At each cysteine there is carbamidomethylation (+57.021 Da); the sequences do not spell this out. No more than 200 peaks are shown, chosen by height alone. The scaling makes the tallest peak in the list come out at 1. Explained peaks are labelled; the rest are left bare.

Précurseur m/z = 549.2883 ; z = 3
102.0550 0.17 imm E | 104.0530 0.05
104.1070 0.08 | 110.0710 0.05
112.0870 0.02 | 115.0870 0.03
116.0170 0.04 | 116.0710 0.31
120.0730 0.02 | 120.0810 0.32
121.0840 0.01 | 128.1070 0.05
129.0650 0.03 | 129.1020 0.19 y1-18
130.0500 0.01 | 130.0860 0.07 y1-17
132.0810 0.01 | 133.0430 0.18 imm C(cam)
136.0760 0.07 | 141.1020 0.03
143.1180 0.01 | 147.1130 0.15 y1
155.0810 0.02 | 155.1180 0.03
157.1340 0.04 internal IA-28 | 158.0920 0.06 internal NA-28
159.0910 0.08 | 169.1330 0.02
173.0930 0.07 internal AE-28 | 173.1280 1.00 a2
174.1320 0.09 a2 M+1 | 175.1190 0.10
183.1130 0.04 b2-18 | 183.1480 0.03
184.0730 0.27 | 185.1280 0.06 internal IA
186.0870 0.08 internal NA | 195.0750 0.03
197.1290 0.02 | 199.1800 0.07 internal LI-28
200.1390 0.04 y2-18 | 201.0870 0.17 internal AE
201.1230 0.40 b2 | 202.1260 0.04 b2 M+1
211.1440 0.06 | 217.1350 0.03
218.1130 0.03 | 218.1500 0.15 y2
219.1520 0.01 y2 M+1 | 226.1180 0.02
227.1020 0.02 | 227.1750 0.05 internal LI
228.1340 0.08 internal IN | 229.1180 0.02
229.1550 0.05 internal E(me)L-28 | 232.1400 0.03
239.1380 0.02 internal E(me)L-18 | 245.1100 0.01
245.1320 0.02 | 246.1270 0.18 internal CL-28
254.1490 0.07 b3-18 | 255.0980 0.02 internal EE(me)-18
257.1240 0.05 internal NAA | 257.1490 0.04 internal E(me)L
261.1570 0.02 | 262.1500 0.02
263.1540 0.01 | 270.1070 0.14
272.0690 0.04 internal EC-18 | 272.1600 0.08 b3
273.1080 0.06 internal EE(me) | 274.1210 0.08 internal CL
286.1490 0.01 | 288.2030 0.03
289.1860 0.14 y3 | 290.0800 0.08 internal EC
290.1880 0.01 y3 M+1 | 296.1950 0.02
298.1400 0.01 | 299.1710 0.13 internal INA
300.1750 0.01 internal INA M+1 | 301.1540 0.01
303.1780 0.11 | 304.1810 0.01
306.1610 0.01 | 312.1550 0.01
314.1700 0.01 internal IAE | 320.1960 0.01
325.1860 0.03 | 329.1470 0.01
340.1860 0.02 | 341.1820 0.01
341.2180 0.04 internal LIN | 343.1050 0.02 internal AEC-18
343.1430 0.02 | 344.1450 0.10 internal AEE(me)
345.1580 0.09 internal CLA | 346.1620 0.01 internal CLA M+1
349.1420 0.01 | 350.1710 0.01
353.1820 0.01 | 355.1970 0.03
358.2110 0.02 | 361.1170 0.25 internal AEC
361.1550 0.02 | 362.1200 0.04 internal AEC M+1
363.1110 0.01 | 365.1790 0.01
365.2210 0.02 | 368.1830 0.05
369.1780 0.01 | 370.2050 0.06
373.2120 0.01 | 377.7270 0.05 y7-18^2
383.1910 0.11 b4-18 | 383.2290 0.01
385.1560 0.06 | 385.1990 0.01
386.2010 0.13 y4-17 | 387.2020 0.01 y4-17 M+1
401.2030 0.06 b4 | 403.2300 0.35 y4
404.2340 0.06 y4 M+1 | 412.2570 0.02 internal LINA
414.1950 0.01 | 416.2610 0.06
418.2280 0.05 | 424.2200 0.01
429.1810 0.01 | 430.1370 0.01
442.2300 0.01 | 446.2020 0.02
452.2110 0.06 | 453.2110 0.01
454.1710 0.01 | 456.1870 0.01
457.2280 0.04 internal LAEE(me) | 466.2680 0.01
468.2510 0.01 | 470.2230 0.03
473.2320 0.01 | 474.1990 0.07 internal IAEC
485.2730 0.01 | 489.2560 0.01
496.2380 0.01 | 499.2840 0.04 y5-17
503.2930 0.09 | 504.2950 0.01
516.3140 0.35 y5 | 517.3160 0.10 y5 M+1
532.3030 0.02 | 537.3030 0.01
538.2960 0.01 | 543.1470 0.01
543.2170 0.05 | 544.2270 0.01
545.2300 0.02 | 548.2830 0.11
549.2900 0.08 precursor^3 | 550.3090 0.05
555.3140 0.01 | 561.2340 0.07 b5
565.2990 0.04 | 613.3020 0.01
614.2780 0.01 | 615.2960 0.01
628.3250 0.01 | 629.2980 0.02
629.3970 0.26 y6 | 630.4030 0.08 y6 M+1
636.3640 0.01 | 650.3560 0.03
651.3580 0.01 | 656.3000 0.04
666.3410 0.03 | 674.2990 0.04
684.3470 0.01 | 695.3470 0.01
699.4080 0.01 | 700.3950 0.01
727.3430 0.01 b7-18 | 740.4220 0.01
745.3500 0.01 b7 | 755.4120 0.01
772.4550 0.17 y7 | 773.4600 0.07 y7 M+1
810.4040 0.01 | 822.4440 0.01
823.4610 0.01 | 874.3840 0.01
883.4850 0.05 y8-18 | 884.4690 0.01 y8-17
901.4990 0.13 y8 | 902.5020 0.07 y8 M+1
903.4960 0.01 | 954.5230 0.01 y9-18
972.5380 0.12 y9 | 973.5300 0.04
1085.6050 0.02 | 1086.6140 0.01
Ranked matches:
  SIAECLAEE(me)LINAAK | probable
Modifications: methylation on E9 | Elemental formula: C70H120N18O25S | Calculated monoisotopic mass: 1644.8393 Da | Error: +2.3 ppm | Intensity explained: 65% | Cleavages seen: 13 of 14 | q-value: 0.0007 | Source protein: Small ribosomal subunit protein uS7 (rps-5, Q7RVI1) | Residues: 177-191 | Protein's organism: Neurospora crassa | Order taken from the database: S1-I2

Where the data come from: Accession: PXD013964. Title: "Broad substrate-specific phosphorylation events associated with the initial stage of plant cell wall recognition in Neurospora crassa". Taxonomy: Neurospora crassa. Experimental condition: strain: FGSC 2489; genotype: wild type; medium: Vogel's salts, pre-grown on 2% sucrose; treatment: glucomannodextrins; dose: 2 mM; time: 2 minute. The protease used was trypsin. Mass spectrometer used: Q Exactive.